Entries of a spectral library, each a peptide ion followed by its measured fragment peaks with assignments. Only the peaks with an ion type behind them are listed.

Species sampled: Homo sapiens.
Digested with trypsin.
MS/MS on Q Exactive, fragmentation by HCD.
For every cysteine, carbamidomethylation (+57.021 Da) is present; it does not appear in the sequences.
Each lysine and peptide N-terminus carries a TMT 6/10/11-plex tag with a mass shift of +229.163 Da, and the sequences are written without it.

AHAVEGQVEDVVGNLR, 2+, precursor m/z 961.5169
<peaks>
[1621.8197] 33 <y15>
[1484.7698] 61 <y14>
[1413.7354] 40 <y13>
[1364.6965] 12 <b11>
[1314.6664] 46 <y12>
[1265.6278] 28 <b10>
[1185.6202] 62 <y11>
[1000.5436] 10 <y9>
[953.0067] 13 <precursor-NH3^2>
[952.5101] 6 <precursor-H2O^2>
[922.4942] 22 <b7>
[901.4689] 11 <y8>
[894.4970] 10 <a7>
[772.4304] 24 <y7>
[737.4152] 27 <b5>
[657.4031] 100 <y6>
[633.3176] 35 <b10^2>
[608.3718] 37 <b4>
[580.3772] 6 <a4>
[558.3363] 10 <y5>
[509.3029] 80 <b3>
[481.3080] 14 <a3>
[459.2668] 12 <y4>
[438.2655] 88 <b2>
[410.2702] 30 <a2>
[385.2183] 11 <y3-NH3>
[301.2071] 60 <b1>
[288.2033] 6 <y2>
[285.1551] 6 <int GQV>
[273.2121] 37 <a1>
[230.1697] 74 <tag ion>
[209.1028] 19 <int HA>
[181.1080] 9 <int HA-CO>
[175.1187] 31 <y1>
</peaks>
Assignment confidence: 99%

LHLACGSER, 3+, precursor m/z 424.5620
<peaks>
[792.3661] 7 <y7>
[679.2832] 44 <y6>
[608.2466] 31 <y5>
[591.2183] 8 <y5-NH3>
[480.3127] 100 <b2>
[452.3181] 21 <a2>
[448.2146] 29 <y4>
[343.2542] 68 <b1>
[315.2597] 24 <a1>
[304.1613] 9 <y2>
[240.6600] 23 <b2^2>
[230.1701] 52 <tag ion>
[175.1189] 65 <y1>
[158.0925] 14 <y1-NH3>
</peaks>
Assignment confidence: 99%

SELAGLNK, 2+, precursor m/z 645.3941
<peaks>
[973.5888] 6 <y7>
[914.5122] 9 <b7>
[844.5457] 11 <y6>
[800.4720] 12 <b6>
[772.4756] 9 <a6>
[731.4597] 22 <y5>
[687.3867] 21 <b5>
[660.4244] 22 <y4>
[630.3649] 20 <b4>
[603.4039] 5 <y3>
[559.3281] 27 <b3>
[531.3347] 9 <a3>
[490.3178] 23 <y2>
[446.2443] 41 <b2>
[418.2492] 14 <a2>
[376.2753] 26 <y1>
[317.2016] 10 <b1>
[289.2063] 8 <a1>
[230.1700] 100 <tag ion>
</peaks>
Assignment confidence: 99%

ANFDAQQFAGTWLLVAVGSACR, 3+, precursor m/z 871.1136
<peaks>
[1389.7283] 13 <y13>
[1380.6836] 12 <b11>
[1362.6655] 25 <b11-H2O>
[1279.6312] 14 <b10>
[1231.6582] 12 <y11>
[1222.6080] 18 <b9>
[1151.5669] 22 <b8>
[1045.5829] 33 <y10>
[1004.5006] 62 <b7>
[932.4988] 49 <y9>
[876.4421] 55 <b6>
[819.4151] 56 <y8>
[748.3831] 55 <b5>
[720.3452] 60 <y7>
[677.3459] 100 <b4>
[649.3090] 47 <y6>
[562.3204] 20 <b3>
[550.2408] 59 <y5>
[533.2133] 11 <y5-NH3>
[493.2197] 27 <y4>
[415.2505] 21 <b2>
[406.1870] 12 <y3>
[318.1234] 18 <y2-NH3>
[230.1706] 17 <tag ion>
[200.1035] 11 <int AQ>
[175.1191] 20 <y1>
[159.0918] 62 <immonium W>
[120.0811] 35 <immonium F>
</peaks>
Assignment confidence: 99%

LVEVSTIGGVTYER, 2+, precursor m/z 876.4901
<peaks>
[1409.7261] 31 <y13>
[1310.6556] 21 <y12>
[1181.6139] 17 <y11>
[1085.6375] 11 <b9>
[1082.5465] 19 <y10>
[995.5183] 8 <y9>
[894.4683] 7 <y8>
[858.5145] 14 <b6>
[840.5032] 12 <b6-H2O>
[781.3832] 14 <y7>
[670.4343] 13 <b4>
[571.3659] 43 <b3>
[543.3712] 7 <a3>
[442.3220] 22 <b2>
[414.3273] 8 <a2>
[343.2539] 51 <b1>
[315.2595] 27 <a1>
[287.1347] 6 <y2-NH3>
[230.1700] 100 <tag ion>
[175.1189] 32 <y1>
[136.0758] 8 <immonium Y>
</peaks>
Assignment confidence: 99%

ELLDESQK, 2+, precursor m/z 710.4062
<peaks>
[916.4860] 12 <b6>
[835.4351] 8 <y5>
[720.4072] 24 <y4>
[700.4105] 33 <b4>
[591.3658] 20 <y3>
[585.3804] 7 <b3>
[504.3353] 4 <y2>
[472.2962] 27 <b2>
[444.3019] 8 <a2>
[376.2755] 30 <y1>
[359.2128] 38 <b1>
[331.2180] 16 <a1>
[230.1701] 100 <tag ion>
</peaks>
Assignment confidence: 99%